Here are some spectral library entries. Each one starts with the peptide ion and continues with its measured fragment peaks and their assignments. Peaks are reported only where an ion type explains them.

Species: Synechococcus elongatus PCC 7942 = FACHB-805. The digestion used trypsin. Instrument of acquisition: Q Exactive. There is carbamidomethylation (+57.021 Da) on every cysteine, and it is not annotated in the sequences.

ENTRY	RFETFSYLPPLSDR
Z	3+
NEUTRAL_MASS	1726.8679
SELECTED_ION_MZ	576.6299
mass | rel_int [%] | Annotation
:--- | :--- | :---
102.055 | 5 | immonium E
112.087 | 3 | immonium R-NH3
120.081 | 35 | immonium F
136.076 | 100 | immonium Y
158.092 | 4 | y1-NH3
175.119 | 44 | y1
183.149 | 11 | LP-CO internal
211.144 | 6 | LP internal
294.161 | 23 | y5 2+
342.687 | 42 | y6 2+
360.153 | 5 | y3-NH3
377.178 | 11 | y3
395.229 | 6 | PPLS internal
433.219 | 5 | b3
490.263 | 12 | y4
510.255 | 7 | PPLSD internal
534.268 | 8 | b4
570.286 | 5 | y5-NH3
587.315 | 62 | y5
653.342 | 5 | a5
666.357 | 10 | y6-H2O
667.340 | 8 | y6-NH3
681.334 | 5 | b5
684.367 | 99 | y6
740.372 | 8 | a6
750.356 | 31 | b6-H2O
768.367 | 32 | b6
797.454 | 5 | y7
903.435 | 46 | a7
931.430 | 41 | b7
1016.518 | 23 | a8
1044.516 | 11 | b8
Conf.: 99%

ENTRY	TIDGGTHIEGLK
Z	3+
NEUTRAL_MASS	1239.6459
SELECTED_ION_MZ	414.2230
mass | rel_int [%] | Annotation
:--- | :--- | :---
110.072 | 21 | immonium H
129.102 | 22 | y1-H2O
130.086 | 23 | y1-NH3
145.061 | 3 | DG-CO internal
147.113 | 23 | y1
173.056 | 7 | DG internal
187.144 | 100 | a2
197.128 | 2 | b2-H2O
215.139 | 5 | b2
223.155 | 3 | HI-CO internal
230.077 | 4 | DGG internal
239.114 | 2 | TH internal
251.150 | 3 | HI internal
260.197 | 3 | y2
300.155 | 3 | IEG internal
317.218 | 7 | y3
348.705 | 6 | y6 2+
353.157 | 2 | GGTH internal
399.229 | 2 | y7 2+
427.740 | 2 | y8 2+
428.250 | 4 | y4-H2O
437.213 | 2 | HIEG internal
446.261 | 7 | y4
447.244 | 2 | y9-H2O 2+
456.251 | 7 | y9 2+
504.759 | 2 | y10-H2O 2+
513.764 | 6 | y10 2+
559.345 | 7 | y5
696.403 | 7 | y6
1026.519 | 2 | y10
Conf.: 99%